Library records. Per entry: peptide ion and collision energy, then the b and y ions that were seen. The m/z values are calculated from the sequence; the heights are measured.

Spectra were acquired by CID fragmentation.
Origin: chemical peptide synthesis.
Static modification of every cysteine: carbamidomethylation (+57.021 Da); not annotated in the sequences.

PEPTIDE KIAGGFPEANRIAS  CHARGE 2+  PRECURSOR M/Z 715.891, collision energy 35
1302.680 <0.14> y13
1189.596 <0.55> y12
1118.559 <0.21> y11
1061.537 <0.10> y10
1004.516 <0.11> y9
985.510 <0.02> b10
871.467 <0.03> b9
857.448 <1.00> y8
800.430 <0.07> b8
760.395 <0.03> y7
671.388 <0.02> b7
663.370 <0.38> b13^2
651.844 <0.05> y13^2
631.352 <0.13> y6
627.851 <0.16> b12^2
595.302 <0.01> y12^2
574.335 <0.33> b6
571.309 <0.12> b11^2
560.315 <0.05> y5
446.272 <0.06> y4
429.227 <0.03> y8^2
427.266 <0.03> b5
370.245 <0.01> b4
313.223 <0.02> b3
242.186 <0.02> b2

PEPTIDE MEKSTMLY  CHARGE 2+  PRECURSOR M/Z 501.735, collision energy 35
871.423 <0.15> y7
821.390 <1.00> b7
742.380 <0.34> y6
708.305 <0.30> b6
614.285 <0.03> y5
577.265 <0.03> b5
527.253 <0.04> y4
476.217 <0.02> b4
426.206 <0.03> y3
411.198 <0.26> b7^2
389.185 <0.04> b3
354.656 <0.02> b6^2
295.165 <0.20> y2
261.090 <0.14> b2
182.081 <0.49> y1

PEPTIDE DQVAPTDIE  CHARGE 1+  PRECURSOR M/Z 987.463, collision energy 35
872.436 <0.08> y8
840.410 <0.94> b8
744.377 <0.10> y7
727.326 <0.12> b7
645.309 <0.39> y6
612.299 <0.02> b6
574.272 <1.00> y5
414.198 <0.05> b4
343.161 <0.02> b3

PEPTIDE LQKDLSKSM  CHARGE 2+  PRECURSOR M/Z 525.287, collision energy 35
936.482 <0.02> y8
900.515 <0.04> b8
813.483 <0.41> b7
808.423 <1.00> y7
685.388 <0.16> b6
680.328 <0.43> y6
598.356 <0.14> b5
565.301 <0.18> y5
485.272 <0.21> b4
468.745 <0.18> y8^2
452.217 <0.17> y4
450.761 <0.62> b8^2
407.245 <0.25> b7^2
404.715 <0.21> y7^2
370.245 <0.05> b3
365.185 <0.10> y3
343.198 <0.02> b6^2
243.140 <0.04> b4^2
242.150 <0.42> b2
237.090 <0.23> y2
150.058 <0.02> y1